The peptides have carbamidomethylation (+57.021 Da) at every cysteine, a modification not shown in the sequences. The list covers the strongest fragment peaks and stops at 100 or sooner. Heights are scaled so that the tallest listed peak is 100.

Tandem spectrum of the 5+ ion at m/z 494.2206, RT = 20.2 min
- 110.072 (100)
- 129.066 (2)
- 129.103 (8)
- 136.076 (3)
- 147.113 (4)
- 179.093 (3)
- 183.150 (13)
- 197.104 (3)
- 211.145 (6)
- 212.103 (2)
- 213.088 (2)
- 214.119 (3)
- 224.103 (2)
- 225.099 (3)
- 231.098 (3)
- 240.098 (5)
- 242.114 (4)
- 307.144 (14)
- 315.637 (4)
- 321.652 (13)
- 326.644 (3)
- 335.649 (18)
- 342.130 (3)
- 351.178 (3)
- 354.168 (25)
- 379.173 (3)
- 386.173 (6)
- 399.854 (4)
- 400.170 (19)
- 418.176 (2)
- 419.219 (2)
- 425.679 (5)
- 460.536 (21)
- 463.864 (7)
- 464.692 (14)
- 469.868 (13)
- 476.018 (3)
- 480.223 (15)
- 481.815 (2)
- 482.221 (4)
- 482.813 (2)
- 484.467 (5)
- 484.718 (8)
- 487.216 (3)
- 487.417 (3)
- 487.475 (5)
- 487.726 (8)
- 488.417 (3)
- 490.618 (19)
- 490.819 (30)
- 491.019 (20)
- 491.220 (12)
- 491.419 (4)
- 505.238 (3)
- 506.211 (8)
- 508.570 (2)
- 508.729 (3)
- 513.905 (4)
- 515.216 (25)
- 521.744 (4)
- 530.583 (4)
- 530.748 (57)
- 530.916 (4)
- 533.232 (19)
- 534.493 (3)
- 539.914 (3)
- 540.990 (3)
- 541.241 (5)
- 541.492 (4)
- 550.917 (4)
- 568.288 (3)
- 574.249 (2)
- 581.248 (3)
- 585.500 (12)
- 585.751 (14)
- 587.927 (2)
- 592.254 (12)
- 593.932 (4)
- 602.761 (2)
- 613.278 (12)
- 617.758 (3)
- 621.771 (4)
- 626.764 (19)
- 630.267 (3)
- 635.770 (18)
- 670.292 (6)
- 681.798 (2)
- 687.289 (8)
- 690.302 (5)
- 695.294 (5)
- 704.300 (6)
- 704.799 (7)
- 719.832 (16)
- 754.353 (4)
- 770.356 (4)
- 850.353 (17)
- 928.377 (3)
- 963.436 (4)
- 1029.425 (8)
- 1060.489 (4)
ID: RDSSSHEETPGSHPLYGHGECK
Match probability: 99%
Theoretical neutral mass: 2466.0618 Da
Cleavages seen: 14 of 21
Source protein: Forkhead box protein P4 (FOXP4, Q8IVH2)
Protein's organism: Homo sapiens
Ions assigned:
110.072  immonium H
530.748  y9 2+
490.819  precursor-NH3 5+
515.216  b9 2+
354.168  y9 3+
491.019  precursor-NH3 5+ isotope
533.232  b5
400.170  b7 2+
626.764  b12-H2O 2+
490.618  precursor-H2O 5+
335.649  b6 2+
635.770  b12 2+
850.353  y7
719.832  y13 2+
480.223  y13 3+
464.692  b8 2+
307.144  y2
469.868  b13 3+
183.150  int PL-CO
491.220  precursor-NH3 5+ 2nd isotope
592.254  b11 2+
613.278  b17 3+
687.289  y6
506.211  b9-H2O 2+
129.103  y1-H2O
1029.425  b9
704.799  b13 2+ isotope
670.292  b6
211.145  int PL
704.300  b13 2+
425.679  y7 2+
695.294  b13-H2O 2+
963.436  y8
1060.489  y9
491.419  precursor-NH3 5+ 3rd isotope
521.744  y9-H2O 2+
513.905  y14 3+
482.221  y8 2+
147.113  y1
770.356  y14 2+
399.854  y10 3+
242.114  int PGS
315.637  y5 2+
136.076  immonium Y
231.098  int ET
539.914  b15 3+
928.377  b8
505.238  a5
630.267  y5
568.288  int PLYGH
379.173  int PGSH
225.099  int SH
197.104  int SH-CO
326.644  b6-H2O 2+
213.088  int ET-H2O
224.103  b6 3+
418.176  y3-H2O

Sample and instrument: The sample originates from Homo sapiens. The sample: strain: U2OS; material: cells; method: Q Exactive HF; fraction: F1. Protease for the digest: trypsin. Fragmentation was carried out by HCD.